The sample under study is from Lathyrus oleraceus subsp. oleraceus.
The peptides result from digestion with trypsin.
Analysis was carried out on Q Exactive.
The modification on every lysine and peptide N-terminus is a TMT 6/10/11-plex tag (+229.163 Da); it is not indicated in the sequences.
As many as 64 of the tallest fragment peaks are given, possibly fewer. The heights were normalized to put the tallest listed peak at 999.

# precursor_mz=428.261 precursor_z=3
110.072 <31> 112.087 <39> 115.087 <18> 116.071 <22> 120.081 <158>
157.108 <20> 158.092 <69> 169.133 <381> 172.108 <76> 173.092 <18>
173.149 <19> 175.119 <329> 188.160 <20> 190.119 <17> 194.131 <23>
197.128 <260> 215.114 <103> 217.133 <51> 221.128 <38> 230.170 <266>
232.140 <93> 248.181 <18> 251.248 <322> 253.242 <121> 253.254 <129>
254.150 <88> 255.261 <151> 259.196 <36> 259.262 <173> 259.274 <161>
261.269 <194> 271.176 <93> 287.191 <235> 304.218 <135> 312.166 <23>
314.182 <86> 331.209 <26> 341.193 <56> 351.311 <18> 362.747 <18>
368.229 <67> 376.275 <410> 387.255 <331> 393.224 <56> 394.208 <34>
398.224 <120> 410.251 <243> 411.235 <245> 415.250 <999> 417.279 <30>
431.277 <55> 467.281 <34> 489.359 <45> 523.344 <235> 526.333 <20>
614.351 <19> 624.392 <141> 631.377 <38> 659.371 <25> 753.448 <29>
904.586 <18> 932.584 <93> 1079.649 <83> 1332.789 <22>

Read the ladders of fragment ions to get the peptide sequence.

A neutral mass of 1281.761 Da follows from the precursor at m/z 428.261 with charge 3+.

From the C-terminus, the y series, with water plus one proton (19.018) as its origin:
y1 376.275: +357.257 = K(+229.16)
y2 523.344: +147.069 = F
y3 624.392: +101.048 = T
Interval from the last y ion to the full peptide (MH+): 658.38 = a gap that this step does not resolve

Reading the b ions from the N-terminus, with a proton (1.007) as the start:
b1 287.191: +286.184 = G with the terminal +229.16
b2 415.250: +128.059 = Q
b4 659.371: +244.121 = possibly F + P, or L/I + M (order not shown)
Step from the final b ion to the whole peptide (MH+ - H2O): 605.39 = a gap that this step does not resolve

Result: GQ(244.121 Da)TFK, incomplete where a mass is shown.

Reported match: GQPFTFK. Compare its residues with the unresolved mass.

Gap 244.121 -> PF (244.121)
Total: 1281.749 Da calculated, 1281.761 Da from the precursor.

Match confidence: 90%
Assigned peaks: 120.081: immonium F; 230.170: intact tag; 259.196: a1; 287.191: b1; 376.275: y1; 387.255: a2; 398.224: b2-NH3; 415.250: b2; 523.344: y2; 624.392: y3; 631.377: a4; 659.371: b4; 753.448: y4-H2O